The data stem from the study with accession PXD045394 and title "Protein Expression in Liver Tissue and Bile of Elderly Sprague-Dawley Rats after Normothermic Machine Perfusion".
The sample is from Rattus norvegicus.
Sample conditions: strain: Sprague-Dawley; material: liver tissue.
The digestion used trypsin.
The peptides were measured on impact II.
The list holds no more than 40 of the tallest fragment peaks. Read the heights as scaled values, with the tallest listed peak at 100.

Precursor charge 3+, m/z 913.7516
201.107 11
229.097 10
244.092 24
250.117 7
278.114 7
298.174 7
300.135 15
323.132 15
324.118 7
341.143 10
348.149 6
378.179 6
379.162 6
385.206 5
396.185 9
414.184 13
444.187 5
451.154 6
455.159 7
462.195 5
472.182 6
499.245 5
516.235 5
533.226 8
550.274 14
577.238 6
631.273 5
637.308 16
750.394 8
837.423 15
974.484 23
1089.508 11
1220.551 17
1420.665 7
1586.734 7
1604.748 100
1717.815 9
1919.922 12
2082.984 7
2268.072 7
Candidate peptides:
#1 ENPMANYTTLPSSIMDHSISPFMR	very high
Theoretical neutral mass: 2738.2502 Da
Share of listed intensity explained: 85%
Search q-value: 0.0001
Order taken from the database: E1-N2, A5-N6, P11-S12, S13-I14, P21-R24
Marked peaks: 1604.748 [y14], 244.092 [b2], 974.484 [y8], 1220.551 [y10], 637.308 [y5], 300.135 [int(PMA)], 323.132 [b3-H2O], 837.423 [y7], 550.274 [y4], 1919.922 [y17], 1089.508 [y9], 229.097 [int(PM)], 341.143 [b3], 1717.815 [y15], 750.394 [y6], 1586.734 [y14-H2O], 250.117 [int(NY-CO)], 278.114 [int(NY)], 298.174 [int(LPS)], 1420.665 [y12], 455.159 [b4-NH3], 324.118 [b3-NH3], 2268.072 [y20], 2082.984 [y18], 472.182 [b4], 577.238 [int(PMANY)], 379.162 [int(NYT)], 385.206 [int(LPSS)], 631.273 [int(PSSIMD)], 444.187 [a4]